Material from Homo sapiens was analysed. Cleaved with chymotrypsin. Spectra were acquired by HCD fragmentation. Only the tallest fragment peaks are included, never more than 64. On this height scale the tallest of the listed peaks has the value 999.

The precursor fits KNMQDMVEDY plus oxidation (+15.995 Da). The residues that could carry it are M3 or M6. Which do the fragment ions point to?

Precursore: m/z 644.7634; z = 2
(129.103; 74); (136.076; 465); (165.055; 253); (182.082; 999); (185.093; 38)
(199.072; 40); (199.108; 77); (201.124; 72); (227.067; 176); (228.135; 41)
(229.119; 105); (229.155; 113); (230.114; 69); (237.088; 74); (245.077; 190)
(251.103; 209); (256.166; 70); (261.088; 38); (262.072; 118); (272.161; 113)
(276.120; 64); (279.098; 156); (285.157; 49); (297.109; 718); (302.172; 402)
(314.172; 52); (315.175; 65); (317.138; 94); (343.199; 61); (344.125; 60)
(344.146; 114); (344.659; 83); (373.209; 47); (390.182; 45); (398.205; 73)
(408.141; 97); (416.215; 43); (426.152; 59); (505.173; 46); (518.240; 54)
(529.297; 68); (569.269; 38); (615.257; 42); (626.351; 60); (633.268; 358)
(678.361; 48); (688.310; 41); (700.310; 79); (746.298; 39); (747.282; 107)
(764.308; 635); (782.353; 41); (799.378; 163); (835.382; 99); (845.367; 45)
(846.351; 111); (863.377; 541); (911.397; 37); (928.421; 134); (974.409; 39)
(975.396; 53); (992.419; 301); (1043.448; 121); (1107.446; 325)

The site of modification is M3; the peptide is KNM[Oxidation]QDMVEDY. Ion(s) b(5)^2+ at 317.138, b(4) at 518.240 and b(5) at 633.268: match for M3, no match for M6.

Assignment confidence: 0.99
Ion assignments:
182.082  y(1)
297.109  y(2)
426.152  y(3)
390.182  b(3)
518.240  b(4)
633.268  b(5)
317.138  b(5)^2+
764.308  b(6)
863.377  b(7)
992.419  b(8)
1107.446  b(9)
279.098  y(2)-H2O
408.141  y(3)-H2O
569.269  b(5)-CH4SO
615.257  b(5)-H2O
700.310  b(6)-CH4SO
746.298  b(6)-H2O
747.282  b(6)-NH3
799.378  b(7)-CH4SO
845.367  b(7)-H2O
846.351  b(7)-NH3
928.421  b(8)-CH4SO
974.409  b(8)-H2O
975.396  b(8)-NH3
1043.448  b(9)-CH4SO
835.382  a(7)
201.124  VE-CO internal
227.067  ED-H2O internal
229.119  VE internal
245.077  ED internal
344.146  VED internal
505.173  NM[Oxidation]QD internal
136.076  Imm-Y